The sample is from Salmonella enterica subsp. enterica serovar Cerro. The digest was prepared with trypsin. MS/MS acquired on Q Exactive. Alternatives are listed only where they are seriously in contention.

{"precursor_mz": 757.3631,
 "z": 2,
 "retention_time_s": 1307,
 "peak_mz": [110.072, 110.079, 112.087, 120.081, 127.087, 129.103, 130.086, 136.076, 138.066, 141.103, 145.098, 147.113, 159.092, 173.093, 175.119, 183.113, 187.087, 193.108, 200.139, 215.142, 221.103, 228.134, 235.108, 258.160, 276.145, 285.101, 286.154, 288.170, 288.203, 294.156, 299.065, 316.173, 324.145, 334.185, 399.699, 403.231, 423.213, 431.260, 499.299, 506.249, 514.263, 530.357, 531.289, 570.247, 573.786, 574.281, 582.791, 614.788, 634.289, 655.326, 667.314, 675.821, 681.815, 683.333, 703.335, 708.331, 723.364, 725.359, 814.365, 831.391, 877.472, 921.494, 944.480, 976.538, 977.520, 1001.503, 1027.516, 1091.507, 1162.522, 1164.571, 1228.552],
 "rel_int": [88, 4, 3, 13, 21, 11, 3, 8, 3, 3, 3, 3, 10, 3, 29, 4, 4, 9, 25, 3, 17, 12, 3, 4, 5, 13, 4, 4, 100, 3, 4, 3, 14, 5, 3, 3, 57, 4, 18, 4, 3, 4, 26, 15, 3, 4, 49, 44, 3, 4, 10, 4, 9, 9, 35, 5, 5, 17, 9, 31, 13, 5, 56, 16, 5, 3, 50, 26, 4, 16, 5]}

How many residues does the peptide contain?
Residues: 12.

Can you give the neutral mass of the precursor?
The neutral mass is 1512.712 Da, from (m/z − 1.00728) × 2.

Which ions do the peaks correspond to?
175.12 -> y1 +R, 288.20 -> y2 +L, 403.23 -> y3 +D, 531.29 -> y4 +Q, 703.34 -> y6 +GD, 831.39 -> y7 +Q, 944.48 -> y8 +L, 1091.51 -> y9 +M(ox), 614.79 -> y10^2 +H, 286.15 -> b2 +VW, 423.21 -> b3 +H, 570.25 -> b4 +M(ox), 683.33 -> b5 +L, 514.26 -> y4-NH3, 814.37 -> y7-NH3, 1027.52 -> y9-CH4SO, 1164.57 -> y10-CH4SO, 582.79 -> y10-CH4SO^2, 506.25 -> b4-CH4SO, 1162.52 -> b10-CH4SO, 258.16 -> a2, 725.36 -> precursor-CH4SO^2, 285.10 -> internal-HM(ox), 324.15 -> internal-WH, 110.07 -> imm. H, 112.09 -> imm. R-NH3, 159.09 -> imm. W

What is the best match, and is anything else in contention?
VWHM(ox)LQGDQDLR
How sure: high